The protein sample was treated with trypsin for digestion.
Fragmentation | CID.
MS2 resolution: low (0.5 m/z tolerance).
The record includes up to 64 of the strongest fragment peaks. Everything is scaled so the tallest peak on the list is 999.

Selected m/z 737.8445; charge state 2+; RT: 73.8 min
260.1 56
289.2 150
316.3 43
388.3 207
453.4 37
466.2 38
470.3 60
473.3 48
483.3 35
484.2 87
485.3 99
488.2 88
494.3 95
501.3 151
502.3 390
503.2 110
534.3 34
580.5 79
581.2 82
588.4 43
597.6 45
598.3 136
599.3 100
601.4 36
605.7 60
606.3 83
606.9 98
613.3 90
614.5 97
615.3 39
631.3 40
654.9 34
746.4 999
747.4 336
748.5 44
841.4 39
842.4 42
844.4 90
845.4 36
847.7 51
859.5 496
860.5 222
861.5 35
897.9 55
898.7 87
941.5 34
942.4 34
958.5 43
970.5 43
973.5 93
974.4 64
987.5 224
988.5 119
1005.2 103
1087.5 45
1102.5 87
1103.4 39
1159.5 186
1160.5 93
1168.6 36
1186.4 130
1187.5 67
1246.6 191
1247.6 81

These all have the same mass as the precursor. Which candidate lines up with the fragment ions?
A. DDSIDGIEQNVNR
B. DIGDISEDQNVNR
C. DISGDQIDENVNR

DISGDQIDENVNR (C).

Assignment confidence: 99%
Peak assignments: 289.2 [y2], 316.3 [b3], 388.3 [y3], 470.3 [b5-H2O], 484.2 [y4-H2O], 485.3 [y4-NH3 or y8-H2O^2], 488.2 [b5], 494.3 [y8^2], 502.3 [y4], 503.2 [y4 iso1], 580.5 [y10^2], 598.3 [b6-H2O], 613.3 [y5-H2O], 631.3 [y5], 746.4 [y6], 747.4 [y6 iso1], 841.4 [y7-H2O], 842.4 [y7-NH3], 844.4 [b8], 845.4 [b8 iso1], 859.5 [y7], 860.5 [y7 iso1], 970.5 [y8-NH3], 973.5 [b9], 974.4 [b9 iso1], 987.5 [y8], 988.5 [y8 iso1], 1087.5 [b10], 1102.5 [y9], 1103.4 [y9 iso1], 1159.5 [y10], 1160.5 [y10 iso1], 1168.6 [b11-H2O], 1186.4 [b11], 1187.5 [b11 iso1], 1246.6 [y11], 1247.6 [y11 iso1]